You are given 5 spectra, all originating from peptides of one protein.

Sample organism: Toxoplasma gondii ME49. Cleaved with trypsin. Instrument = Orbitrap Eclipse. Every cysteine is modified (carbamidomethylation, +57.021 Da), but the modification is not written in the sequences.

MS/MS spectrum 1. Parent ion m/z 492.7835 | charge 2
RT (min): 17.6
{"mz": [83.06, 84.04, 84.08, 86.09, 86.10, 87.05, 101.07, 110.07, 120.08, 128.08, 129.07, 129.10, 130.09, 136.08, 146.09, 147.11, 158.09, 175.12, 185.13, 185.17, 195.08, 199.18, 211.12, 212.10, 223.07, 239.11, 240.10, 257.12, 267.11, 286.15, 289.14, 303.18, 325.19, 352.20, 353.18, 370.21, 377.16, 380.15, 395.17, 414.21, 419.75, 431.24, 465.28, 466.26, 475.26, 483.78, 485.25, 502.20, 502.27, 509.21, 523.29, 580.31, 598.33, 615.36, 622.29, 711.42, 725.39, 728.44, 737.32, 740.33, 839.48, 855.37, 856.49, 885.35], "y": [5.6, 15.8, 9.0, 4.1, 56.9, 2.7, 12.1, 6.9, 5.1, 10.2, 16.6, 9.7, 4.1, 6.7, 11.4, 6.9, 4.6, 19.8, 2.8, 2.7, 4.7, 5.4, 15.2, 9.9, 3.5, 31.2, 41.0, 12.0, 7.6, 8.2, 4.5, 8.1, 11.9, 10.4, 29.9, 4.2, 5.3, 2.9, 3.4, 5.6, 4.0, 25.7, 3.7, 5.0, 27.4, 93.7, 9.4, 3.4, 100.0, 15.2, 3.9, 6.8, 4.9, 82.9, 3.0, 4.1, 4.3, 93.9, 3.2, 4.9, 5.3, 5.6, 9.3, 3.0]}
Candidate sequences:
- QQLLAQQR, probability 0.99
Peak identities: 502.27 = y4 | 728.44 = y6 | 483.78 = precursor-H2O(2+) | 615.36 = y5 | 86.10 = imm(L/I) | 240.10 = b2-NH3 | 239.11 = b2-H2O | 353.18 = b3-NH3 | 431.24 = y3 | 175.12 = y1 | 84.04 = imm(Q-NH3) | 101.07 = a1 | 257.12 = b2 | 352.20 = b3-H2O | 485.25 = y4-NH3 | 856.49 = y7 | 286.15 = y2-NH3 | 303.18 = y2 | 414.21 = y3-NH3 | 839.48 = y7-NH3 | 466.26 = b4-NH3 | 598.33 = y5-NH3 | 158.09 = y1-NH3 | 370.21 = b3 | 711.42 = y6-NH3 | 465.28 = b4-H2O | 185.13 = int LA

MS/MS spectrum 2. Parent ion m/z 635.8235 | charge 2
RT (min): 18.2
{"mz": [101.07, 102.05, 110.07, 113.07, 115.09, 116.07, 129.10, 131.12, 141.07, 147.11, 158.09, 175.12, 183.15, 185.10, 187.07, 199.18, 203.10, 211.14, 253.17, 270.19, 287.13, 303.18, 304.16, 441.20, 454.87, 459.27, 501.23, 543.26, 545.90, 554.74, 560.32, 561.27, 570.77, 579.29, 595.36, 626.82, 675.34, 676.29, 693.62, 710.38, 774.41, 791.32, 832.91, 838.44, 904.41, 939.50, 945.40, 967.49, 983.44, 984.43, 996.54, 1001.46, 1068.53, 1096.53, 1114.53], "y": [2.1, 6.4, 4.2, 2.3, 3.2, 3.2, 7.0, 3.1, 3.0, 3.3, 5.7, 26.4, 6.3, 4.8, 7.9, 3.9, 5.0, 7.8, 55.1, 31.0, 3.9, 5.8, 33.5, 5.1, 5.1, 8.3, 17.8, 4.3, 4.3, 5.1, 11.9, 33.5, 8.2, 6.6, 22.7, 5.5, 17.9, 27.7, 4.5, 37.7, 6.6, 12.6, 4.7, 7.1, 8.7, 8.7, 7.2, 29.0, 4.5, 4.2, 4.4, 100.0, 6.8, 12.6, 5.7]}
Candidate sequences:
- LRPLDDQEER, probability 0.99
Peak identities: 1001.46 = y8 | 253.17 = b2-NH3 | 710.38 = b6 | 304.16 = y2 | 561.27 = y4 | 270.19 = b2 | 967.49 = b8 | 676.29 = y5 | 175.12 = y1 | 595.36 = b5 | 501.23 = y8(2+) | 1096.53 = b9 | 791.32 = y6 | 939.50 = a8 | 904.41 = y7 | 570.77 = y9-NH3(2+) | 211.14 = int PL | 838.44 = b7 | 1068.53 = a9 | 579.29 = y9(2+) | 102.05 = imm(E) | 183.15 = int PL-CO | 158.09 = y1-NH3 | 626.82 = precursor-H2O(2+) | 983.44 = y8-H2O | 543.26 = y4-H2O | 984.43 = y8-NH3 | 287.13 = y2-NH3 | 101.07 = imm(Q)

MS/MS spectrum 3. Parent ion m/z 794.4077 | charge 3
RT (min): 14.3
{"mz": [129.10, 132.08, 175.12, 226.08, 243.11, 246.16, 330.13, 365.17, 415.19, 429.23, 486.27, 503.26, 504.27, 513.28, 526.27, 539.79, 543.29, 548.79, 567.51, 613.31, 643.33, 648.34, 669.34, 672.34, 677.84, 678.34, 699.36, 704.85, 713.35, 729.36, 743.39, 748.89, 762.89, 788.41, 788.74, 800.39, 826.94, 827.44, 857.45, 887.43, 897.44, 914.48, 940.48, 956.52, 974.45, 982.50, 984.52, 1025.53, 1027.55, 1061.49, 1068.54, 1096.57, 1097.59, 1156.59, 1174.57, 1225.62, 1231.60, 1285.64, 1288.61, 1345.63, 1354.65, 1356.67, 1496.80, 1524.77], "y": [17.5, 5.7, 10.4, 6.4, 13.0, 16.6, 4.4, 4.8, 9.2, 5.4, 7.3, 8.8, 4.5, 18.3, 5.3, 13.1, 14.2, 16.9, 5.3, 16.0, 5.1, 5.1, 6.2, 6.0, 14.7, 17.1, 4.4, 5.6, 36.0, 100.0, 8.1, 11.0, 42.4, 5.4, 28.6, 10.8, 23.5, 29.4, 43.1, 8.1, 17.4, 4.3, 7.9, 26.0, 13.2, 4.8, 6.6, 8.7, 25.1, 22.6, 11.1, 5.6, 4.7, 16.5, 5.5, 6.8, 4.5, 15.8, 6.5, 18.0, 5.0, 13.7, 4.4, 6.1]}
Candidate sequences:
- REEKPAGEKAEEAVKPEQEAR, probability 0.99
Peak identities: 729.36 = y6 | 857.45 = y7 | 762.89 = b14(2+) | 713.35 = b13(2+) | 827.44 = b15(2+) M+1 | 788.74 = precursor-NH3(3+) | 956.52 = y8 | 1027.55 = y9 | 826.94 = b15(2+) | 513.28 = b9(2+) | 897.44 = b8 | 678.34 = b12(2+) M+1 | 548.79 = b10(2+) | 246.16 = y2 | 1156.59 = y10 | 613.31 = b11(2+) | 1285.64 = y11 | 677.84 = b12(2+) | 543.29 = b4 | 1356.67 = y12 | 539.79 = b10-H2O(2+) | 1068.54 = b19(2+) | 175.12 = y1 | 415.19 = b3 | 503.26 = y4 | 1025.53 = b9 | 1225.62 = b11 | 1524.77 = b14 | 704.85 = b13-NH3(2+) | 1096.57 = b10 | 788.41 = precursor-H2O(3+) | 429.23 = y7(2+) | 526.27 = b4-NH3 | 643.33 = y11(2+) | 1354.65 = b12 | 504.27 = b9-H2O(2+) | 699.36 = y19(3+)

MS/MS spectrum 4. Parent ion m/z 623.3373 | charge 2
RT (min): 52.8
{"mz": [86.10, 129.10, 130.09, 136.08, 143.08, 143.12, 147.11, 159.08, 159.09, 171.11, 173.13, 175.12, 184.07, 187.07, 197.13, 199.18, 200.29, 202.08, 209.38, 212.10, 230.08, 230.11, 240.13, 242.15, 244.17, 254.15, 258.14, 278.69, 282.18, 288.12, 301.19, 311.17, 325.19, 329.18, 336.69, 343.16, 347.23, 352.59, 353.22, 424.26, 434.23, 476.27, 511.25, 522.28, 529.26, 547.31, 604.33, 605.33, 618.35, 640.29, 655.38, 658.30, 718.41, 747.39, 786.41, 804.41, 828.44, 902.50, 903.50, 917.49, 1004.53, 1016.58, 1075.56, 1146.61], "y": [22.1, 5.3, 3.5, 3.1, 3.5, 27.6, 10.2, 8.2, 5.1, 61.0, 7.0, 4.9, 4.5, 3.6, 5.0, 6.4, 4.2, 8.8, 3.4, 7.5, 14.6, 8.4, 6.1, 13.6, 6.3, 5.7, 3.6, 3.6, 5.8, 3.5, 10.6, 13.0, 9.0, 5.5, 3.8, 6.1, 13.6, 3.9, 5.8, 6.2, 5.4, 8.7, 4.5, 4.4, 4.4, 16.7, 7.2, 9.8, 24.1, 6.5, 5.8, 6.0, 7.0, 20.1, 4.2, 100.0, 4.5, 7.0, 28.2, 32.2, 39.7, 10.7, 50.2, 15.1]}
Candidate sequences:
- VAASLGEAAESLK, probability 0.99
Peak identities: 804.41 = y8 | 171.11 = b2 | 1075.56 = y11 | 1004.53 = y10 | 917.49 = y9 | 143.12 = a2 | 618.35 = y6 | 86.10 = imm(L/I) | 747.39 = y7 | 547.31 = y5 | 1146.61 = y12 | 242.15 = b3 | 347.23 = y3 | 311.17 = b4-H2O | 301.19 = a4 | 147.11 = y1 | 476.27 = y4 | 230.11 = int AAS | 159.08 = int AS | 212.10 = int AAS-H2O | 424.26 = b5-H2O | 240.13 = int SLG-H2O | 329.18 = b4 | 129.10 = y1-H2O | 786.41 = y8-H2O | 187.07 = int GE | 258.14 = int SLG | 143.08 = int AA | 130.09 = y1-NH3 | 288.12 = int AES

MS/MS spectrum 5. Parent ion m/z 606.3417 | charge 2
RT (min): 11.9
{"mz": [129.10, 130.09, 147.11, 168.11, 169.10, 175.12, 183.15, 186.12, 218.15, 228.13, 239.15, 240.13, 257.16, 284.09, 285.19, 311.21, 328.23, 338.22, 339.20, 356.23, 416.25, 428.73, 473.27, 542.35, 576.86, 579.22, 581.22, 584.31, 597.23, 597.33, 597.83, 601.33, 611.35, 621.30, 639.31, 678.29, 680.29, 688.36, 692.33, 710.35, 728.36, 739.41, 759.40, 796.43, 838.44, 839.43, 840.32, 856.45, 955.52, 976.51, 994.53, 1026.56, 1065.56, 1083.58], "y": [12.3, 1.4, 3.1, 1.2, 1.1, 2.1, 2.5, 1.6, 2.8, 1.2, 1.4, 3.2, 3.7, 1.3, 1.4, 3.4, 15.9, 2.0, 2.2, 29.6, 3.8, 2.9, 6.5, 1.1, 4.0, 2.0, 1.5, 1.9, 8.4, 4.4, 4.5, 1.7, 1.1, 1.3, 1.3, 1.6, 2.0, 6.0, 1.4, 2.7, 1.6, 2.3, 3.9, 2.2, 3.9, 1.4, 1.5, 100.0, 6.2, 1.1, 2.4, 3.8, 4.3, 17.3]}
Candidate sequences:
- KGAVPASQGPTAK, probability 0.99
Peak identities: 856.45 = y9 | 356.23 = b4 | 1083.58 = y12 | 328.23 = a4 | 129.10 = y1-H2O | 473.27 = y5 | 955.52 = y10 | 688.36 = y7 | 597.83 = precursor-NH3(2+) | 597.33 = precursor-H2O(2+) | 1065.56 = b12 | 759.40 = y8 | 838.44 = y9-H2O | 416.25 = y4 | 1026.56 = y11 | 257.16 = b3 | 240.13 = b3-NH3 | 147.11 = y1 | 428.73 = y9(2+) | 218.15 = y2 | 994.53 = b11 | 739.41 = b8 | 796.43 = b9 | 339.20 = b4-NH3 | 338.22 = b4-H2O | 584.31 = y6-NH3 | 601.33 = y6 | 186.12 = b2 | 239.15 = b3-H2O | 130.09 = y1-NH3 | 839.43 = y9-NH3 | 228.13 = int GAV | 168.11 = b2-H2O | 976.51 = b11-H2O | 169.10 = b2-NH3 | 611.35 = b7

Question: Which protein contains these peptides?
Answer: Uncharacterized protein (TGME49_203980, S8GE08).